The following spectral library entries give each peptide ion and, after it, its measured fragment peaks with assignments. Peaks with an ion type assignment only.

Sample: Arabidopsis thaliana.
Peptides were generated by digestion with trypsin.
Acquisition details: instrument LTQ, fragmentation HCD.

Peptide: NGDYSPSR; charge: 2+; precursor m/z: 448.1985
112.087 8 immonium R-NH3
136.075 25 immonium Y
158.092 8 y1-NH3
172.071 14 b2
175.118 100 y1
287.098 7 b3
359.203 24 y3
446.234 21 y4
609.296 25 y5
724.317 9 y6
781.342 7 y7
Confidence in the match: firm, 99%

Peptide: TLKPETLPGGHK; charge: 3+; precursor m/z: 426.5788
102.055 9 immonium E
110.071 100 immonium H
129.102 90 y1-H2O
130.086 26 y1-NH3
147.113 42 y1
187.144 51 a2
197.127 10 b2-H2O
215.139 20 b2
248.136 24 y5(2+)
349.162 18 int PGGH
355.197 14 y7(2+)
398.214 11 y4
456.243 10 int KPET
495.266 64 y5
652.372 15 b6-H2O
670.380 22 b6
Confidence in the match: firm, 99%

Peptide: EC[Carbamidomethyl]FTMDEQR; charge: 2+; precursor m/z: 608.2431
101.071 52 immonium Q
102.055 25 a1
120.081 100 immonium F
133.042 21 immonium C(cam)
175.119 59 y1
272.069 46 b2-H2O
290.080 25 b2
303.174 23 y2
432.219 24 y3
547.246 41 y4
678.288 45 y5
779.334 56 y6
926.402 53 y7
Confidence in the match: firm, 99%

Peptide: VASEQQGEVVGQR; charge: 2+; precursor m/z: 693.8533
101.071 16 immonium Q
129.102 24 int VG-CO
143.118 35 a2
157.096 15 int VG
171.113 46 b2
175.119 37 y1
189.086 14 int SE-CO
217.082 28 int SE
240.098 18 int EQ-H2O
240.133 16 b3-H2O
257.124 11 int QQ
258.108 21 int EQ
258.145 26 b3
345.139 21 int SEQ
360.198 88 y3
369.177 15 b4-H2O
416.175 12 int ASEQ
459.266 50 y4
491.757 19 y9-H2O(2+)
558.336 32 y5
687.375 16 y6
744.399 100 y7
855.433 13 y8-NH3
872.456 64 y8
983.493 19 y9-NH3
1000.517 35 y9
1129.559 12 y10
1216.589 30 y11
Confidence in the match: firm, 99%